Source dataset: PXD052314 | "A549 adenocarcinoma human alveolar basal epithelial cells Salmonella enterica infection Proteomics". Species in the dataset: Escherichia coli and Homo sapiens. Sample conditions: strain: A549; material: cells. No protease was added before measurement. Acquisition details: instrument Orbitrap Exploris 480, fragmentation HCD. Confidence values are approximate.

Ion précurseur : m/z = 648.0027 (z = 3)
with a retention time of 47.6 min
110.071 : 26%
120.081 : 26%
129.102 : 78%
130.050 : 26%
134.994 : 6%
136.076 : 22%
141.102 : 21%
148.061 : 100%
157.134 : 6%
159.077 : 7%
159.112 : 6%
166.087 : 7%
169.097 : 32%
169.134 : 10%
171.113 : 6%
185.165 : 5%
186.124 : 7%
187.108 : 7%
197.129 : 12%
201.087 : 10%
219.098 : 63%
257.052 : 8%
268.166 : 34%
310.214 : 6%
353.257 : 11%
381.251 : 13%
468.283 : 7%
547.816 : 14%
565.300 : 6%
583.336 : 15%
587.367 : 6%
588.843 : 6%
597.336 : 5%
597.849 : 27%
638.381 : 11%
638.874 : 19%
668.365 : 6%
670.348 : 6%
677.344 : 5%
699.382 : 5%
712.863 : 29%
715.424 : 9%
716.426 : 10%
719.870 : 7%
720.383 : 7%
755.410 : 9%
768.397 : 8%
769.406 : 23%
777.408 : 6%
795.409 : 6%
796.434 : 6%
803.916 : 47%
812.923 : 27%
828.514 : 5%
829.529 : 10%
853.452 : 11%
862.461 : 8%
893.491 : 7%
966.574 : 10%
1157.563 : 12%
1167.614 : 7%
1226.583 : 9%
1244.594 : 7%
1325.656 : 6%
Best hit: APVISAEKAYHEQLSVAE
Conf.: 0.99
Modified residues: none
Monoisotopic mass: 1940.9844 Da
Precursor mass error: +1.0 ppm
Share of listed intensity explained: 59%
Bond coverage: 11 of 17
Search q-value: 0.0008
Neutral mass: 1940.986 Da
What each peak is: {"110.071": "imm(H)", "130.050": "y1-H2O+", "136.076": "imm(Y)", "141.102": "a2+", "148.061": "y1+", "159.077": "internal-SA", "159.112": "internal-SV-CO", "169.097": "b2+", "169.134": "internal-PV-CO", "171.113": "internal-VA", "187.108": "internal-SV", "197.129": "internal-PV", "201.087": "y2-H2O+", "219.098": "y2+", "268.166": "b3+", "310.214": "internal-PVI", "353.257": "a4+", "381.251": "b4+", "468.283": "b5+", "668.365": "b7+", "712.863": "b13++", "769.406": "b14++", "803.916": "b15-H2O++", "812.923": "b15++", "853.452": "b16-H2O++", "862.461": "b16++", "1167.614": "b11+"}